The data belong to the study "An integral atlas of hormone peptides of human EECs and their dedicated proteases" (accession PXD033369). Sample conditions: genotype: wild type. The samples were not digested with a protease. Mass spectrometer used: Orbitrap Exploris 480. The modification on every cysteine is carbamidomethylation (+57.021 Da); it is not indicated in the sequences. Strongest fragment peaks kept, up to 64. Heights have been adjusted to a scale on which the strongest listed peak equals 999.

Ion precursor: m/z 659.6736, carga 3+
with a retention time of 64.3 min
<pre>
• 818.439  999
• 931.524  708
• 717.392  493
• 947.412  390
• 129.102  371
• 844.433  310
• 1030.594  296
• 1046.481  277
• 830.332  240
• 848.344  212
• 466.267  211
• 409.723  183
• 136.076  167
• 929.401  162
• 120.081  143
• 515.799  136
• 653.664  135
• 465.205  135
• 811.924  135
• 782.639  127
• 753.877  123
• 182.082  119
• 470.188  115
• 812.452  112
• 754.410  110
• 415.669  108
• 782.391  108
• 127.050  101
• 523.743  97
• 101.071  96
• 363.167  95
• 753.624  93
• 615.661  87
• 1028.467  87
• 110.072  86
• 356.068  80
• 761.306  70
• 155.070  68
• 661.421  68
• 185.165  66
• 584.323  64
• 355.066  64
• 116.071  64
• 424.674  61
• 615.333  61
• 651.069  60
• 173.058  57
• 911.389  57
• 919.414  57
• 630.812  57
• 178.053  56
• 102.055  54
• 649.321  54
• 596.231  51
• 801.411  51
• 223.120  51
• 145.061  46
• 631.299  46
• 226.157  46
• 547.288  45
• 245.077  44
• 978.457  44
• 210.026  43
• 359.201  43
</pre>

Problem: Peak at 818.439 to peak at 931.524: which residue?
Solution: Between the peaks lies a gap of 113.085, matching leucine or isoleucine (L/I), for which the residue mass is 113.084.

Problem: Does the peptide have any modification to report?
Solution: Yes. To be listed: cyclisation to pyroglutamate on the N-terminus.

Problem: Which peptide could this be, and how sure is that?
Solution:
* (pyro)-QDKDGSFSVVITGLRKED (confidence 99%)

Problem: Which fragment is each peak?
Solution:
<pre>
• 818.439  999 [y7]
• 931.524  708 [y8]
• 717.392  493 [y6]
• 947.412  390 [b9]
• 129.102  371 [?]
• 844.433  310 [?]
• 1030.594  296 [y9]
• 1046.481  277 [b10]
• 830.332  240 [b8-H2O]
• 848.344  212 [b8]
• 466.267  211 [y8++]
• 409.723  183 [y7++]
• 136.076  167 [?]
• 929.401  162 [b9-H2O]
• 120.081  143 [Imm-F]
• 515.799  136 [y9++]
• 653.664  135 [parent-H2O+++]
• 465.205  135 [b9-H2O++]
• 811.924  135 [y15++]
• 782.639  127 [?]
• 753.877  123 [?]
• 182.082  119 [?]
• 470.188  115 [b4]
• 812.452  112 [?]
• 754.410  110 [y14++]
• 415.669  108 [b8-H2O++]
• 782.391  108 [?]
• 127.050  101 [int. GS-H2O]
• 523.743  97 [b10++]
• 101.071  96 [Imm-Q]
• 363.167  95 [?]
• 753.624  93 [?]
• 615.661  87 [?]
• 1028.467  87 [b10-H2O]
• 110.072  86 [?]
• 356.068  80 [?]
• 761.306  70 [b7]
• 155.070  68 [?]
• 661.421  68 [?]
• 185.165  66 [?]
• 584.323  64 [?]
• 355.066  64 [?]
• 116.071  64 [?]
• 424.674  61 [b8++]
• 615.333  61 [?]
• 651.069  60 [?]
• 173.058  57 [int. DG]
• 911.389  57 [?]
• 919.414  57 [a9]
• 630.812  57 [b12++]
• 178.053  56 [?]
• 102.055  54 [Imm-E]
• 649.321  54 [?]
• 596.231  51 [b6-H2O]
• 801.411  51 [y7-NH3]
• 223.120  51 [?]
• 145.061  46 [int. GS]
• 631.299  46 [?]
• 226.157  46 [?]
• 547.288  45 [y4]
• 245.077  44 [y2-H2O]
• 978.457  44 [?]
• 210.026  43 [?]
• 359.201  43 [y6++]
</pre>